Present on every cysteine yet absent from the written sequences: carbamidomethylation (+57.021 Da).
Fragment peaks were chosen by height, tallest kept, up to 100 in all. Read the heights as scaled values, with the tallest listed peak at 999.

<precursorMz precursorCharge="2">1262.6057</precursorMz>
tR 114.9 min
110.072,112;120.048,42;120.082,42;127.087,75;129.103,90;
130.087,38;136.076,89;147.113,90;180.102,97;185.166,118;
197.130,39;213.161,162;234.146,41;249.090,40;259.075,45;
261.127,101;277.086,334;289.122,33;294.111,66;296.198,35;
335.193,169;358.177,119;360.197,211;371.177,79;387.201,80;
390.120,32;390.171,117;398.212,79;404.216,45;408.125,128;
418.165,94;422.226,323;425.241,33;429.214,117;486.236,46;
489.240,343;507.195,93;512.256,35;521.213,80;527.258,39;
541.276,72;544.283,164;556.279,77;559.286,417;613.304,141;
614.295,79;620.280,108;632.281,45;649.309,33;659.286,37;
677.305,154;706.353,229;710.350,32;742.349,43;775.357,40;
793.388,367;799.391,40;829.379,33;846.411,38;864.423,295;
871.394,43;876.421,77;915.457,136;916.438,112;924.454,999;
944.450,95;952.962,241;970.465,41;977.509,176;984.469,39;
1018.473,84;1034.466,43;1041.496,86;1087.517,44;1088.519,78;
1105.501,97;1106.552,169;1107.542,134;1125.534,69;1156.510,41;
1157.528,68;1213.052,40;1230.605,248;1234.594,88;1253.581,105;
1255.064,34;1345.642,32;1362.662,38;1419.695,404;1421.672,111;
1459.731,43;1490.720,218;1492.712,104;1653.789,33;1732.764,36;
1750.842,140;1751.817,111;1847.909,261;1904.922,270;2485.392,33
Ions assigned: y1+ +K = 147.113 | y2+ +S = 234.146 | y3+ +T = 335.193 | y4+ +S = 422.226 | y5+ +H = 559.286 | y6+ +F = 706.353 | y7+ +S = 793.388 | y8+ +A = 864.423 | y9+ +L = 977.509 | y10+ +E = 1106.552 | y12+ +QQ = 1362.662 | y13+ +G = 1419.695 | y13++ = 710.350 | y14+ +A = 1490.720 | y15+ +Y = 1653.789 | y16+ +P = 1750.842 | y17+ +P = 1847.909 | y17++ = 924.454 | y18+ +G = 1904.922 | y18++ = 952.962 | y19++ +M = 1018.473 | y21++ +M[Oxidation]E = 1156.510 | y22++ +L = 1213.052 | b2+ +VL = 213.161 | b3+ +M[Oxidation] = 360.197 | b4+ +E = 489.240 | b5+ +M = 620.280 | b6+ +G = 677.305 | b9+ +PPY = 1034.466 | b10+ +A = 1105.501 | y1-H2O+ = 129.103 | y1-NH3+ = 130.087 | y4-H2O+ = 404.216 | y5-H2O+ = 541.276 | y8-H2O+ = 846.411 | y12-NH3+ = 1345.642 | y17-H2O++ = 915.457 | y18-NH3++ = 944.450 | b3-CH4SO+ = 296.198 | b4-CH4SO+ = 425.241 | b5-CH4SO+ = 556.279 | b6-CH4SO+ = 613.304 | b6-H2O+ = 659.286 | a2+ = 185.166 | a6+ = 649.309 | p-CH4SO++ = 1230.605 | p-H2O++ = 1253.581 | M[Oxidation]E-CO internal = 249.090 | M[Oxidation]E-H2O internal = 259.075 | LM[Oxidation] internal = 261.127 | M[Oxidation]E internal = 277.086 | PPY internal = 358.177 | LM[Oxidation]E internal = 390.171 | M[Oxidation]EM internal = 408.125 | PPYA internal = 429.214 | PPYAG internal = 486.236 | LM[Oxidation]EM internal = 521.213 | PPYAGQ internal = 614.295 | imm(H) = 110.072 | imm(F) = 120.082 | imm(Y) = 136.076
Possible identities:
  VLM[Oxidation]EMGPPYAGQQELASFHSTSK (confidence 0.99)
Molecular formula: C110H170N28O36S2 | Theoretical neutral mass: 2523.1774 Da | Mass error: +7.7 ppm | Intensity explained: 78% | Cleavages seen: 21 of 22 | From protein: Alanine aminotransferase 1 (GPT, P24298) | Species: Homo sapiens | Residues whose order the peaks leave open: none

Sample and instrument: The sample material stems from Homo sapiens. Digestion enzyme: trypsin. For these spectra the fragmentation method was HCD.